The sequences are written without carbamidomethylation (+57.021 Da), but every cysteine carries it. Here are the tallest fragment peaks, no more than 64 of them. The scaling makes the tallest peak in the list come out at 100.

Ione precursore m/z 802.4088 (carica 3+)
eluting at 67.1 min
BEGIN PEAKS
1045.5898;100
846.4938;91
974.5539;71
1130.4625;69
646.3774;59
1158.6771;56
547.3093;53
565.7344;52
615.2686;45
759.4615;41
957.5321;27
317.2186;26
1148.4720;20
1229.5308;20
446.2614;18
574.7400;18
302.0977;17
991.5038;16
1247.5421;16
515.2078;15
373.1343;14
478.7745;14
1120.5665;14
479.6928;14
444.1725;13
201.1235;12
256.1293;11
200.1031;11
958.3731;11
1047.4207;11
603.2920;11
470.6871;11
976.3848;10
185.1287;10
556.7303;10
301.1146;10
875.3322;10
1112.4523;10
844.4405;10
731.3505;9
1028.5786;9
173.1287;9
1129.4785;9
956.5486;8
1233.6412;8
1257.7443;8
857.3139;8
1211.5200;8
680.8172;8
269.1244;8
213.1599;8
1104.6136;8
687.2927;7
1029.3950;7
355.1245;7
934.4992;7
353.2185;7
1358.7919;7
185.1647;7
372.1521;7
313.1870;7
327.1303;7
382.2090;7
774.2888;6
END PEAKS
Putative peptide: AN(deam)DAAGDGTTTATVLAQSIVTEGLK
Confidence: good, 95%
Calculated monoisotopic mass: 2404.1969 Da
Matched intensity: 71%
Cleavages seen: 17 of 24
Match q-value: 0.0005
Organism: Photorhabdus laumondii
Measured neutral mass: 2404.205 Da
Interpreted peaks: 173.13 internal-TV-CO, 185.13 internal-LA, 185.16 internal-VL-CO, 200.10 internal-AQ, 201.12 internal-TV, 213.16 internal-VL, 301.11 internal-AGDG, 302.10 b3, 313.19 internal-LAQ, 317.22 y3, 355.12 b4-H2O, 373.13 b4, 444.17 b5, 446.26 y4, 478.77 y9-H2O(2+), 547.31 y5, 646.38 y6, 759.46 y7, 774.29 b9, 846.49 y8, 875.33 b10, 956.55 y9-H2O, 957.53 y9-NH3, 958.37 b11-H2O, 974.55 y9, 976.38 b11, 1045.59 y10, 1047.42 b12, 1130.46 b13-H2O, 1148.47 b13, 1158.68 y11, 1229.53 b14-H2O, 1247.54 b14, 1257.74 y12, 1358.79 y13

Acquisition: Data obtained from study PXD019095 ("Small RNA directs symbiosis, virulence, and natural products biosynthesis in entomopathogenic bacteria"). Organism(s): Photorhabdus laumondii. The proteins were cleaved with trypsin. Acquired on Q Exactive.